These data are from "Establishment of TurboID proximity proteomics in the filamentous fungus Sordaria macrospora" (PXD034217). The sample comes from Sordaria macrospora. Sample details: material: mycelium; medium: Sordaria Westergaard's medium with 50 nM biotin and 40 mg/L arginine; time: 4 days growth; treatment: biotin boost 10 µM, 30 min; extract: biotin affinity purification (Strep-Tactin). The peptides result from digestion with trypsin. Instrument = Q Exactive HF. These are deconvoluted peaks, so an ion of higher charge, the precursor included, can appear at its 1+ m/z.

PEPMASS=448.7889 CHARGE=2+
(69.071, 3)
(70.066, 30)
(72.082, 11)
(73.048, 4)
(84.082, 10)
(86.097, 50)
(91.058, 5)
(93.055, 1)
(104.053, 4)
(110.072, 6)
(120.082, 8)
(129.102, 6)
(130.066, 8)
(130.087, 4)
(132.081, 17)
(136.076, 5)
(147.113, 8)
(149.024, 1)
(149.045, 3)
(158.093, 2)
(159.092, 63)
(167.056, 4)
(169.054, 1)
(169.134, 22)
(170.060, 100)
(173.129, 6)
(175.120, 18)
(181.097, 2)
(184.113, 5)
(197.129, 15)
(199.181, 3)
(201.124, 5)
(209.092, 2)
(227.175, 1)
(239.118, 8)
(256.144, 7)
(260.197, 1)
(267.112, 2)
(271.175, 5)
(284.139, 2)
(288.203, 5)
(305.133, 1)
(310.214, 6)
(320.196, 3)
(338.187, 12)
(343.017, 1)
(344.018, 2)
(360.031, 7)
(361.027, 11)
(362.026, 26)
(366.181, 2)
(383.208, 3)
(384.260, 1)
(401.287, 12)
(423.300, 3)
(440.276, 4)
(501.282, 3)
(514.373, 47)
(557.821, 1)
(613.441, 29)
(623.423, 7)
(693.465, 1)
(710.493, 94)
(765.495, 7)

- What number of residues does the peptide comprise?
  Length: 7 residues.

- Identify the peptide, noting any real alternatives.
  - WPVIILR 0.99

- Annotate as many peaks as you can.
  - 70.066: immonium P
- 72.082: immonium V
- 86.097: immonium L/I
- 158.093: y1-NH3
- 159.092: immonium W
- 169.134: internal-PV-CO
- 175.120: y1
- 197.129: internal-PV
- 199.181: internal-II-CO
- 227.175: internal-II
- 256.144: a2
- 271.175: y2-NH3
- 284.139: b2
- 288.203: y2
- 310.214: internal-PVI
- 383.208: b3
- 384.260: y3-NH3
- 401.287: y3
- 423.300: internal-PVII
- 440.276: p-NH3^2+
- 514.373: y4
- 613.441: y5
- 693.465: y6-NH3
- 710.493: y6

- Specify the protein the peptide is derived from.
  Phosphoketolase (SMACR_06396, A0A8S8ZI62), residues 298 to 304 (not unique: other genes encoding it, 1).